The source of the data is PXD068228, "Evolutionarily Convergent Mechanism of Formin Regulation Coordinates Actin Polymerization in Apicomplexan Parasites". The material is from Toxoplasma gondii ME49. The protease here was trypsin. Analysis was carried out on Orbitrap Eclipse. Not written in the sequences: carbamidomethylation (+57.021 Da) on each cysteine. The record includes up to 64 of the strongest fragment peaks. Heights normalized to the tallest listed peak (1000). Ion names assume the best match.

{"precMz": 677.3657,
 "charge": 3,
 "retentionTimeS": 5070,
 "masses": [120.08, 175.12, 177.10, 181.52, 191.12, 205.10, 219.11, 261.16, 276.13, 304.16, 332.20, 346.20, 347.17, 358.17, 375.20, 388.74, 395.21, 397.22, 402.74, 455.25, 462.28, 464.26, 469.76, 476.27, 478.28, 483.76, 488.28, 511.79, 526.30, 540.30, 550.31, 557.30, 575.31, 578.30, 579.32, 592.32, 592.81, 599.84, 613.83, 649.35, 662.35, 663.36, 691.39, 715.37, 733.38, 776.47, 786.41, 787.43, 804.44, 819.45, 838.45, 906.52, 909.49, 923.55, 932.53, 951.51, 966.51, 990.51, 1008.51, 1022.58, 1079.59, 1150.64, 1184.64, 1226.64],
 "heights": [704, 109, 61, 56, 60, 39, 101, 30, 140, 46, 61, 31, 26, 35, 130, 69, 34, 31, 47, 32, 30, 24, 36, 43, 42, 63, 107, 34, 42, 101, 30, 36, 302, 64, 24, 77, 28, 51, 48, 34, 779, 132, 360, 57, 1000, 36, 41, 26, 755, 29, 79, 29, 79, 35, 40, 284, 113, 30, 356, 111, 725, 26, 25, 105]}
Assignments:
* 175.12 = y1+
* 304.16 = y2+
* 375.20 = y3+
* 488.28 = y4+
* 575.31 = y5+
* 662.35 = y6+
* 733.38 = y7+
* 1008.51 = y10+
* 478.28 = b5+
* 592.32 = b6+
* 691.39 = b7+
* 346.20 = b7++
* 402.74 = b8++
* 476.27 = b9++
* 1022.58 = b10+
* 511.79 = b10++
* 1079.59 = b11+
* 540.30 = b11++
* 613.83 = b12++
* 649.35 = b13++
* 358.17 = y3-NH3+
* 557.30 = y5-H2O+
* 715.37 = y7-H2O+
* 786.41 = y8-H2O+
* 819.45 = b17-H2O++
* 177.10 = GF-CO internal
* 191.12 = FA-CO internal
* 205.10 = GF internal
* 219.11 = FA internal
* 261.16 = IF internal
* 276.13 = FAG internal
* 347.17 = AGFA internal
* 464.26 = HNVI internal
* 120.08 = F immonium
ID: IGAVHNVIFAGFAASSLAER
Probability: 0.99
Calculated monoisotopic mass: 2029.0745 Da
Mass error: +0.4 ppm
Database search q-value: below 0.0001
Organism: Toxoplasma gondii
Residues whose order the peaks leave open: I1-H5